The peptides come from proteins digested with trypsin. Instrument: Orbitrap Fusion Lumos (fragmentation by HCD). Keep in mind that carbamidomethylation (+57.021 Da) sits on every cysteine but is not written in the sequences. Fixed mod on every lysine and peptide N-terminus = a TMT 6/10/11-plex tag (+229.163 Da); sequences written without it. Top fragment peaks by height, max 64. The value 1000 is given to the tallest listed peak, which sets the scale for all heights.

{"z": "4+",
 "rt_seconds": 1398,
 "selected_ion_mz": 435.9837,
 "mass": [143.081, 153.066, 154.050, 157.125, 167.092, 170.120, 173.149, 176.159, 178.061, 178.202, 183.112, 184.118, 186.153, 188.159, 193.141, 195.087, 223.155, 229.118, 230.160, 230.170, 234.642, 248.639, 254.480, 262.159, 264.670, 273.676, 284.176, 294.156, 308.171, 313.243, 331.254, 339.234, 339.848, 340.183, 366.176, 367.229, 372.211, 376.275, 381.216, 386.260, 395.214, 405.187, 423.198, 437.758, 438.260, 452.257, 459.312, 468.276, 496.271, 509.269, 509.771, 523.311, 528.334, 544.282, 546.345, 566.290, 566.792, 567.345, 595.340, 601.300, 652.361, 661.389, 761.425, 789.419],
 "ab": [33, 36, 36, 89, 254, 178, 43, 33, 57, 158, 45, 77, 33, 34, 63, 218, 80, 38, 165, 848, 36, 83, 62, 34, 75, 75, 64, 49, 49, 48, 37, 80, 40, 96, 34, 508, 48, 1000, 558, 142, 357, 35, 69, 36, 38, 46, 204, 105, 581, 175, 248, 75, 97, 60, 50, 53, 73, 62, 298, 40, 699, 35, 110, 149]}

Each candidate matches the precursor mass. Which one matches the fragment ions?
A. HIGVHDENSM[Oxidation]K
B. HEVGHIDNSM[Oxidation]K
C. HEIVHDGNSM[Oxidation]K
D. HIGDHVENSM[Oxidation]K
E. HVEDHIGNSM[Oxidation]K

Choice B (HEVGHIDNSM[Oxidation]K).

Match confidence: 0.99
Peak assignments: 167.09 -> GH-28 internal; 184.12 -> b(1)(2+); 195.09 -> GH internal; 229.12 -> EV internal; 230.16 -> y(2)-64(2+); 230.17 -> intact tag; 248.64 -> b(2)(2+); 262.16 -> y(2)(2+); 294.16 -> VGH internal; 308.17 -> GHI internal; 339.23 -> a(1); 339.85 -> b(7)(3+); 366.18 -> HID internal; 367.23 -> b(1); 376.28 -> y(1); 395.21 -> b(5)(2+); 423.20 -> EVGH internal; 459.31 -> y(2)-64; 468.28 -> a(2); 496.27 -> b(2); 509.27 -> b(7)(2+); 523.31 -> y(2); 546.35 -> y(3)-64; 566.29 -> b(8)(2+); 566.79 -> b(8)(2+) iso1; 567.35 -> a(3); 595.34 -> b(3); 652.36 -> b(4); 761.43 -> a(5); 789.42 -> b(5)